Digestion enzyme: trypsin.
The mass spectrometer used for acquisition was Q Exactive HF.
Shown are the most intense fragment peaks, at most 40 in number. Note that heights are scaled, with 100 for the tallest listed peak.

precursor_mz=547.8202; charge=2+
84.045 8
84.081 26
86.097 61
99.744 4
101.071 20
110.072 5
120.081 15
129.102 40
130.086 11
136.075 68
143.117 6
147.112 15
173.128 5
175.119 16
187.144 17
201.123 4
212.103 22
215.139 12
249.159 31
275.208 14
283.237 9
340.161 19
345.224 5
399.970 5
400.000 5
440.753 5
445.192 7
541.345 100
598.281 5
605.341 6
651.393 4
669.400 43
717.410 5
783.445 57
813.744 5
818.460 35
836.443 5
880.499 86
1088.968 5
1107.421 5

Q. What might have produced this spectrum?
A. LTPNQPVGLR 0.99

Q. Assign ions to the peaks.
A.
ion	m/z
immonium Q-NH3	84.05
immonium L/I	86.10
immonium Q	101.07
y1	175.12
a2	187.14
PN internal	212.10
b2	215.14
PNQ internal	340.16
y3	345.22
y8^2+	440.75
y5	541.35
y6	669.40
y7	783.45
y8	880.50